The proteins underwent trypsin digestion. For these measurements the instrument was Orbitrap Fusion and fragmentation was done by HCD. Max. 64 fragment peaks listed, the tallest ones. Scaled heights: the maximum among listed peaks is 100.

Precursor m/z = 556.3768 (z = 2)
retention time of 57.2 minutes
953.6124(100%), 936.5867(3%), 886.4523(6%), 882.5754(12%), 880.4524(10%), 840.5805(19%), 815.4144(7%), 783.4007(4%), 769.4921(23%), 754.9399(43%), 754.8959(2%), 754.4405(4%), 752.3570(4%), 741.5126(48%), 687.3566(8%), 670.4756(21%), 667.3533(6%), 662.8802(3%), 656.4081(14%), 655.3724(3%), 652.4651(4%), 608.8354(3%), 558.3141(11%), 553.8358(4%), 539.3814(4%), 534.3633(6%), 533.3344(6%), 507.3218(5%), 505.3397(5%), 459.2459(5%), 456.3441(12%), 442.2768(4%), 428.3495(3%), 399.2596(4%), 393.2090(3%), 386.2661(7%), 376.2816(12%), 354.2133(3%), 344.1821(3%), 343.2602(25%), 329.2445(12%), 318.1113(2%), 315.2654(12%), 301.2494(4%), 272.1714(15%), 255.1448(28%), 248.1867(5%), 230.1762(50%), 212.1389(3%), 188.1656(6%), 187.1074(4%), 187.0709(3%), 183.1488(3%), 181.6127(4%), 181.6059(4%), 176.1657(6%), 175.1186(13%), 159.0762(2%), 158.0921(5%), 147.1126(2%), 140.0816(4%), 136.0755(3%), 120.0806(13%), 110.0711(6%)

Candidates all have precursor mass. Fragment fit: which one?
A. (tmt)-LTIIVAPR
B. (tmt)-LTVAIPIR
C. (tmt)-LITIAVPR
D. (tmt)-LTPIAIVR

(tmt)-LITIAVPR (C). Tally of matched b and y ions: 7 for A, 3 for B, 10 for C and 3 for D.

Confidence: 98%
Peak labels: 741.5126 -> b5, 255.1448 -> y2-NH3, 343.2602 -> b1, 769.4921 -> y7, 670.4756 -> b4, 840.5805 -> b6, 272.1714 -> y2, 656.4081 -> y6, 175.1186 -> y1, 315.2654 -> a1, 456.3441 -> b2, 158.0921 -> y1-NH3, 539.3814 -> b3-H2O, 442.2768 -> y4, 652.4651 -> b4-H2O, 399.2596 -> int ITIA, 428.3495 -> a2, 354.2133 -> y3-NH3